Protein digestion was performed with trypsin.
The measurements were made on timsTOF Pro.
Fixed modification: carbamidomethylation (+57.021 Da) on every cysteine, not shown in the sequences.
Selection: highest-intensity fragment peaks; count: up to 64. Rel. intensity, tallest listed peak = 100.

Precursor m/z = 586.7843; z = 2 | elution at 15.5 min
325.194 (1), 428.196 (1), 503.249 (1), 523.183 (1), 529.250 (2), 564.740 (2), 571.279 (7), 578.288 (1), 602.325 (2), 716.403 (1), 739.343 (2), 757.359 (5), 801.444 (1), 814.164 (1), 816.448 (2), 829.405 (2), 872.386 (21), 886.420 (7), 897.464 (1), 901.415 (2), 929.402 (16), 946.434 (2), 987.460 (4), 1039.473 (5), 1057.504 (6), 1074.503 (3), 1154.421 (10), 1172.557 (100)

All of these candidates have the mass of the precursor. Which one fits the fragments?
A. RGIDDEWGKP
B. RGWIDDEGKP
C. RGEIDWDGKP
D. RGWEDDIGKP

Option: C; peptide: RGEIDWDGKP. The b and y ion matches total 4 for A, 4 for B, 6 for C and 4 for D.

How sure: secure, 99%
Fragment matches:
b9++: 529.250
b5: 571.279
b6-H2O: 739.343
b6: 757.359
b7: 872.386
a8: 901.415
b8: 929.402
b9-H2O: 1039.473
b9: 1057.504
precursor: 1172.557